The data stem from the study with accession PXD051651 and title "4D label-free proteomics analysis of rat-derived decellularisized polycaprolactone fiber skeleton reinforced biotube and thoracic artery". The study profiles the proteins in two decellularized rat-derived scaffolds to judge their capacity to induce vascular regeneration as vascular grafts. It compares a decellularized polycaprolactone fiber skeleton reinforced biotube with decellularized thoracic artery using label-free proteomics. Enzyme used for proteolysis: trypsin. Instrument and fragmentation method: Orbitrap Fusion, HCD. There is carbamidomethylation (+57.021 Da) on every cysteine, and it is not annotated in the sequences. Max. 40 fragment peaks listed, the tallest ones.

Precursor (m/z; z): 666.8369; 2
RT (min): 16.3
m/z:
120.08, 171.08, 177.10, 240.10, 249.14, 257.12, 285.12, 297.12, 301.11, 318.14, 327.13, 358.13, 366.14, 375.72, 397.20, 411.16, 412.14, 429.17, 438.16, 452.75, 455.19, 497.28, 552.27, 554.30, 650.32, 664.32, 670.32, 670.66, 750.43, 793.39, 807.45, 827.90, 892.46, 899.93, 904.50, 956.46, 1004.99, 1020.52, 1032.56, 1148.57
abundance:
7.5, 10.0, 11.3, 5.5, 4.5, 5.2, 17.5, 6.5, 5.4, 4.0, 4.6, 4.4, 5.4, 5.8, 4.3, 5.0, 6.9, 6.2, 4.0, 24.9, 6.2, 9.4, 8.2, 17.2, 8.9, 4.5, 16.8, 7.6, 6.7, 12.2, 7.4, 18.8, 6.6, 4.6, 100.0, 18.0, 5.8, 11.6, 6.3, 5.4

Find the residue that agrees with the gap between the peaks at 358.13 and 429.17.
A difference of 71.04 is observed; it matches alanine (A), residue mass 71.04.

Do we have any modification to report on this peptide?
No modification to report.

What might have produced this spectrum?
1. GDQGAPGPVGPAGPR (prob. 0.99)

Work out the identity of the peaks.
904.50 = y_10 | 452.75 = y_10++ | 554.30 = y_6 | 497.28 = y_5 | 807.45 = y_9 | 412.14 = b_5-NH3 | 750.43 = y_8 | 1032.56 = y_12 | 429.17 = b_5 | 375.72 = y_8++ | 301.11 = b_3 | 257.12 = internal-QGA | 411.16 = b_5-H2O | 358.13 = b_4